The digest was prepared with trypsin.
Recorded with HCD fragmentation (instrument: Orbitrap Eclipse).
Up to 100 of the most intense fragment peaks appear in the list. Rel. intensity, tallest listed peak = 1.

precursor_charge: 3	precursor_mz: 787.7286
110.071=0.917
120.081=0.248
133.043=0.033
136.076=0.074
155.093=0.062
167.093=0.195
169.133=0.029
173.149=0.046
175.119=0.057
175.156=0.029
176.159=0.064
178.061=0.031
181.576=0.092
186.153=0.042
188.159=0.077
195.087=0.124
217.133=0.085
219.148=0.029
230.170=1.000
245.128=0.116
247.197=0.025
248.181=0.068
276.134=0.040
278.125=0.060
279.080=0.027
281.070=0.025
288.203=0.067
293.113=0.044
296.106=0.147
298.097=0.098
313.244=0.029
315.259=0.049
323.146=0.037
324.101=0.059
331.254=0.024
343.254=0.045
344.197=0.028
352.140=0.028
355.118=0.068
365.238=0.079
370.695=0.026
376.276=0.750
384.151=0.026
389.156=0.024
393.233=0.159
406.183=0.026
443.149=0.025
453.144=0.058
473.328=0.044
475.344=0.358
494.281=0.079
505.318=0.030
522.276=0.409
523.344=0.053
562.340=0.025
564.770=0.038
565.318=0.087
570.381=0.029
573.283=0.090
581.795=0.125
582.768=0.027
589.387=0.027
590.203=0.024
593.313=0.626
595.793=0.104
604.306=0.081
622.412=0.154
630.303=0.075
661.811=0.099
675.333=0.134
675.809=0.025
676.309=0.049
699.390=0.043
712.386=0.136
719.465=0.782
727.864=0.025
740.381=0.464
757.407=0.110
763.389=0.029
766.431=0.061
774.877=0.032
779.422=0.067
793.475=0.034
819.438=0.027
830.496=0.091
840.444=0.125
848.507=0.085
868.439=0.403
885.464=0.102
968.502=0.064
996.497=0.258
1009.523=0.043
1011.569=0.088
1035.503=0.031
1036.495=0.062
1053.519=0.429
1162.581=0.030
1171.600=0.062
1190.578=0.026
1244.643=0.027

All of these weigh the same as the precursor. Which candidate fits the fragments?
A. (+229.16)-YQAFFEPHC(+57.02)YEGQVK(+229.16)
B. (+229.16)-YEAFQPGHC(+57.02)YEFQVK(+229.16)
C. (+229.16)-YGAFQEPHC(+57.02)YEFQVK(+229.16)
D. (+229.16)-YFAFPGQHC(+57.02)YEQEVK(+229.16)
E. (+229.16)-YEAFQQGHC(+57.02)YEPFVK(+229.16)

Candidate E, (+229.16)-YEAFQQGHC(+57.02)YEPFVK(+229.16).

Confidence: high, 99%
Annotated peaks:
| m/z | ion |
|---|---|
| 110.071 | immonium H |
| 120.081 | immonium F |
| 133.043 | immonium C(cam) |
| 136.076 | immonium Y |
| 167.093 | int(GH-CO) |
| 195.087 | int(GH) |
| 217.133 | int(PF-CO) |
| 230.170 | tag ion |
| 245.128 | int(PF) |
| 276.134 | int(FQ) |
| 293.113 | int(YE) |
| 296.106 | int(C(+57.02)Y-CO) |
| 298.097 | int(HC(+57.02)) |
| 323.146 | int(QGH) |
| 324.101 | int(C(+57.02)Y) |
| 344.197 | int(PFV) |
| 355.118 | int(GHC(+57.02)) |
| 365.238 | a1 |
| 376.276 | y1 |
| 393.233 | b1 |
| 453.144 | int(C(+57.02)YE) |
| 475.344 | y2 |
| 494.281 | a2 |
| 522.276 | b2 |
| 565.318 | a3 |
| 590.203 | int(HC(+57.02)YE) |
| 593.313 | b3 |
| 595.793 | b8++ |
| 622.412 | y3 |
| 675.809 | b9++ |
| 712.386 | a4 |
| 719.465 | y4 |
| 740.381 | b4 |
| 830.496 | y5-H2O |
| 840.444 | a5 |
| 848.507 | y5 |
| 868.439 | b5 |
| 968.502 | a6 |
| 996.497 | b6 |
| 1011.569 | y6 |
| 1035.503 | b7-H2O |
| 1036.495 | b7-NH3 |
| 1053.519 | b7 |
| 1162.581 | a8 |
| 1171.600 | y7 |
| 1190.578 | b8 |